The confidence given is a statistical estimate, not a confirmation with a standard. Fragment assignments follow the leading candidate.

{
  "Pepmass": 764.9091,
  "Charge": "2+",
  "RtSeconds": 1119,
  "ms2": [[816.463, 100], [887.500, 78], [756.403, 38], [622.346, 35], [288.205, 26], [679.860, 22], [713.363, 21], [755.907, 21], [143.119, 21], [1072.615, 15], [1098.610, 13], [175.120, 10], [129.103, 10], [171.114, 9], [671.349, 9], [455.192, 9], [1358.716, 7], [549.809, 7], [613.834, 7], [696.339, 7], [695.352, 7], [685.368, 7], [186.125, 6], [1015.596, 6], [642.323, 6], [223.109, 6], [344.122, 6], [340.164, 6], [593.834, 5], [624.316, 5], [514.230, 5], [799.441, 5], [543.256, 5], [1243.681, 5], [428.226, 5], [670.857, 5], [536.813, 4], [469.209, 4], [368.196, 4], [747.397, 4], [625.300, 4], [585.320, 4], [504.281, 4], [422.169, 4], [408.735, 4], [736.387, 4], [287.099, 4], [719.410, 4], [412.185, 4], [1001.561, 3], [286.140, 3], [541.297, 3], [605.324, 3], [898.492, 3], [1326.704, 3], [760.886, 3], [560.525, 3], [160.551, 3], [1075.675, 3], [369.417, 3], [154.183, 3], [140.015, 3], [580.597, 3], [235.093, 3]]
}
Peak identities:
175.120	y(1)
288.205	y(2)
504.281	y(4)
719.410	y(6)
816.463	y(7)
408.735	y(7) 2+
887.500	y(8)
1015.596	y(9)
1072.615	y(10)
536.813	y(10) 2+
593.834	y(11) 2+
1243.681	y(12)
622.346	y(12) 2+
1358.716	y(13)
679.860	y(13) 2+
171.114	b(2)
286.140	b(3)
514.230	b(6)
642.323	b(7)
713.363	b(8)
799.441	y(7)-NH3
585.320	y(11)-NH3 2+
613.834	y(12)-NH3 2+
670.857	y(13)-H2O 2+
671.349	y(13)-NH3 2+
624.316	b(7)-H2O
625.300	b(7)-NH3
695.352	b(8)-H2O
696.339	b(8)-NH3
143.119	a(2)
685.368	a(8)
755.907	precursor-H2O 2+
756.403	precursor-NH3 2+
186.125	internal GK
287.099	internal DGN
344.122	internal DGNG
Peptide call: GIDGNGKAPSKSELR 99%
Mods: none
Chemical formula: C63H109N21O23
Calculated monoisotopic mass: 1527.8005 Da
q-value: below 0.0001
Residues whose order the peaks leave open: G1-I2, S10-K11, S12-E13

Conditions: Digestion was done with trypsin. How were the spectra acquired? On Orbitrap Exploris 480, using HCD.